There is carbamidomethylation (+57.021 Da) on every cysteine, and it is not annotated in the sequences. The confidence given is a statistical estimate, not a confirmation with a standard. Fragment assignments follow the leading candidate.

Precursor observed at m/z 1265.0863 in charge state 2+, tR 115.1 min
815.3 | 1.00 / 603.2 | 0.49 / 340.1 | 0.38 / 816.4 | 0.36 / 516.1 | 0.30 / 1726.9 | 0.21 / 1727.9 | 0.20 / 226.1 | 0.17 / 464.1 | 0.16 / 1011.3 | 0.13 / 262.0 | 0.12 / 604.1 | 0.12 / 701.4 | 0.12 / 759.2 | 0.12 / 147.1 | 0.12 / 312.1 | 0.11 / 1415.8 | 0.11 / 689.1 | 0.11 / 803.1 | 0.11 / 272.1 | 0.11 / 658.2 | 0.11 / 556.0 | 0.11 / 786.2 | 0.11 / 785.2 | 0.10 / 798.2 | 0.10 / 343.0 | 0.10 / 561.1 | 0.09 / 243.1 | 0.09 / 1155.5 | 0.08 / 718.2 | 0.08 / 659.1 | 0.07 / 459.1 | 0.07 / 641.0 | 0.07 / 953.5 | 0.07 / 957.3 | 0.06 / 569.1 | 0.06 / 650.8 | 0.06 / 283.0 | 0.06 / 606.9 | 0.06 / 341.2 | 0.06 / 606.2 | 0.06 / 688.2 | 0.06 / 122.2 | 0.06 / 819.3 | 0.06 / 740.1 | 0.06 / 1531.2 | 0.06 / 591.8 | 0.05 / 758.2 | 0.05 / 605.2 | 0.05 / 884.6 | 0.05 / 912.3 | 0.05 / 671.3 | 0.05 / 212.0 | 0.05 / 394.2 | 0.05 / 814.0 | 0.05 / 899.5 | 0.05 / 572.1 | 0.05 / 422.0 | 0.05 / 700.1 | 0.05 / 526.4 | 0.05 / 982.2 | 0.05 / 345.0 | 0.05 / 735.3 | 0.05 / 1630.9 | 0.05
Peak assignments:
- y2 +PR, 272.1
- y4 +PF, 516.1
- y5 +S, 603.2
- y6 +D, 718.2
- y7 +P, 815.3
- y9 +PV, 1011.3
- y11 +SG, 1155.5
- y13 +FI, 1415.8
- y16 +PVD, 1726.9
- b2 +TC, 262.0
- b4 +DS, 464.1
- b5 +P, 561.1
- b6 +Q, 689.1
- b7 +N, 803.1
- y6-NH3, 701.4
- y7-NH3, 798.2
- b6-H2O, 671.3
- b7-H2O, 785.2
- b7-NH3, 786.2
- b9-NH3, 982.2
- y5 isotope, 604.1
- y7 isotope, 816.4
- y16 isotope, 1727.9
Proposed sequence: TCDSPQNPVDFISGPVPDSPFPR, 99%
Formula: C111H165N29O37S; Monoisotopic mass: 2528.1642 Da; Protein: Ubiquitin carboxyl-terminal hydrolase 10 (Usp10, P52479); Protein's organism: Mus musculus; Neutral mass: 2528.158 Da; Residues the ladder does not order: T1-C2, D3-S4, P8-D10, F11-I12, S13-G14, P15-V16, P20-F21, P22-R23

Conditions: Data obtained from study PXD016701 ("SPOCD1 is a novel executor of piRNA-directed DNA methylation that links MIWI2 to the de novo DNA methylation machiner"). Source organism: Mus musculus. Experimental condition: material: foetal testis; time: embryonic day 16.5; genotype: wild type; treatment: benzonase; extract: anti-HA immunoprecipitation. Protein digestion was performed with trypsin. Recorded with HCD fragmentation (instrument: Orbitrap Fusion Lumos). Fragments were measured at unit resolution, so match them within 0.5 m/z.